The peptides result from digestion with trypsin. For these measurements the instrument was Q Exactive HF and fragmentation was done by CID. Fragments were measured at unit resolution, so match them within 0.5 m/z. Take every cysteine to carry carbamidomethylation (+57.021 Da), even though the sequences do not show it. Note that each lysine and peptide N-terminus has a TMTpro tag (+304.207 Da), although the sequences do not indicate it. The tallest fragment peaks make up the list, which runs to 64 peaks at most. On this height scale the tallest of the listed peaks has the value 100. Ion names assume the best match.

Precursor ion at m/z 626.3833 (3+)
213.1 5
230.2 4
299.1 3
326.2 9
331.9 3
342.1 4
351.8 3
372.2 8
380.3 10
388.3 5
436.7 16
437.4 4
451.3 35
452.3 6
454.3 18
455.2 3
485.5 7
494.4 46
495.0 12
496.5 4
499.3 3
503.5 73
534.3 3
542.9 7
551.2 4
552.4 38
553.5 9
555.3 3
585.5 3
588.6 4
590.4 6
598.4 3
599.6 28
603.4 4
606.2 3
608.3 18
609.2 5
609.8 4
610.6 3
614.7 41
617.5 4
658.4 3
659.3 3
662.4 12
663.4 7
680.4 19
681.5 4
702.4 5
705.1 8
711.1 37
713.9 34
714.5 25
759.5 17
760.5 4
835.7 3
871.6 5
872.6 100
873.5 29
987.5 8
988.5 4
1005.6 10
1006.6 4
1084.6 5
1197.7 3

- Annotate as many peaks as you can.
  872.6 is b6, 503.5 is y6 2+, 494.4 is y6-H2O 2+, 552.4 is y2, 451.3 is y1, 713.9 is b11 2+, 873.5 is b6 iso1, 599.6 is b9 2+, 680.4 is y3, 759.5 is b5, 436.7 is b6 2+, 662.4 is y3-H2O, 380.3 is b5 2+, 1005.6 is y6, 553.5 is y2 iso1, 705.1 is b11-H2O 2+, 542.9 is b8 2+, 590.4 is b9-H2O 2+, 452.3 is y1 iso1, 702.4 is b4, 1084.6 is b8, 760.5 is b5 iso1, 681.5 is y3 iso1, 603.4 is b3, 588.6 is y8 2+, 1006.6 is y6 iso1, 1197.7 is b9, 585.5 is b3-H2O

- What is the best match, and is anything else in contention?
  1) ALNVGLPDLQTK (confidence 99%)

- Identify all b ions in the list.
  b3, b4, b5, b6, b8, b9 and b11.

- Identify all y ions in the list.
  y1, y2, y3, y6 and y8.

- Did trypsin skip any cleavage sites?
  No, none.

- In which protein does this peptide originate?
  Trinucleotide repeat-containing gene 6B protein (TNRC6B, Q9UPQ9), residues 1354 to 1365.